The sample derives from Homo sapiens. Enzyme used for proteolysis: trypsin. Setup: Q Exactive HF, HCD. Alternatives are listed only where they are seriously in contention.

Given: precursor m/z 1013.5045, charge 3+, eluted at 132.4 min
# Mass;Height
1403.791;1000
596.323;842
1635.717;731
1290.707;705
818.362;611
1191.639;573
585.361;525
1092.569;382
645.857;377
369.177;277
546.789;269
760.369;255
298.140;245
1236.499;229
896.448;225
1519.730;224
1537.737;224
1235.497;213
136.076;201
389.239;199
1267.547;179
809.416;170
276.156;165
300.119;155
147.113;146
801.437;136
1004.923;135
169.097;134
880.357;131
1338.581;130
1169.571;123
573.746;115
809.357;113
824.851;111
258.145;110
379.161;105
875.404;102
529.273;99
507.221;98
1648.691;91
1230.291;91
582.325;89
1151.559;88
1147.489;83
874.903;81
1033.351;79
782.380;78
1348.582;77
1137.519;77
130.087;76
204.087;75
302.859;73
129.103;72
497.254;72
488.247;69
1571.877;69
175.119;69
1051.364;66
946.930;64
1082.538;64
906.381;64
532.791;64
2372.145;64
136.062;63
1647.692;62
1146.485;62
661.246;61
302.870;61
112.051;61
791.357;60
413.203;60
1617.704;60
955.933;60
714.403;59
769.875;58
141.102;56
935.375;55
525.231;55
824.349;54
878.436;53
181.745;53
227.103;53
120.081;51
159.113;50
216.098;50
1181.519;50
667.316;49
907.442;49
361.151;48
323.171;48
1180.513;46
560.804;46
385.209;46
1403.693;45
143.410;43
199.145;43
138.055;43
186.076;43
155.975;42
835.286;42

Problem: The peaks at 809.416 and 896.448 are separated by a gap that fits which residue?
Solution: The difference is 87.032, which corresponds to serine (S), residue mass 87.032.

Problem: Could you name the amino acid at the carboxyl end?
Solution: K, that is, lysine.

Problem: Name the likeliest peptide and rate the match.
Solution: ASALSEHISPVVVIPAEASS[+79.9663]PDSEPVLEK
Assignment confidence: 98%

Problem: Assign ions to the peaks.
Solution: 129.103 (y1-H2O) | 130.087 (y1-NH3) | 141.102 (int(PA-CO)) | 147.113 (y1) | 169.097 (int(PA)) | 199.145 (int(VV)) | 227.103 (int(EP)) | 258.145 (y2-H2O) | 276.156 (y2) | 298.140 (int(PAE)) | 300.119 (int(PDS)) | 369.177 (int(PAEA)) | 389.239 (y3) | 413.203 (int(SEPV)) | 488.247 (b10-H2O^2) | 497.254 (b10^2) | 546.789 (b11^2) | 585.361 (y5) | 596.323 (b12^2) | 645.857 (b13^2) | 714.403 (y6) | 801.437 (y7) | 809.357 (y15-H2O^2) | 809.416 (b8) | 818.362 (y15^2) | 874.903 (y16^2) | 875.404 (y16^2 iso1) | 878.436 (b9-H2O) | 896.448 (b9) | 1082.538 (y10-H3PO4) | 1092.569 (b11) | 1169.571 (y11-H3PO4) | 1180.513 (y10) | 1181.519 (y10 iso1) | 1191.639 (b12) | 1267.547 (y11) | 1290.707 (b13) | 1338.581 (y12) | 1403.791 (b14) | 1537.737 (y15-H3PO4) | 1571.877 (b16) | 1617.704 (y15-H2O) | 1635.717 (y15)

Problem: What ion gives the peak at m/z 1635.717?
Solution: The m/z 1635.717 peak is y15, meaning the last 15 residues (PAEASSPDSEPVLEK), charge 1+.

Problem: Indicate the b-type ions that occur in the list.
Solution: b8, b9, b10, b11, b12, b13, b14 and b16.

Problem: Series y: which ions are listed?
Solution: y1, y2, y3, y5, y6, y7, y10, y11, y12, y15 and y16.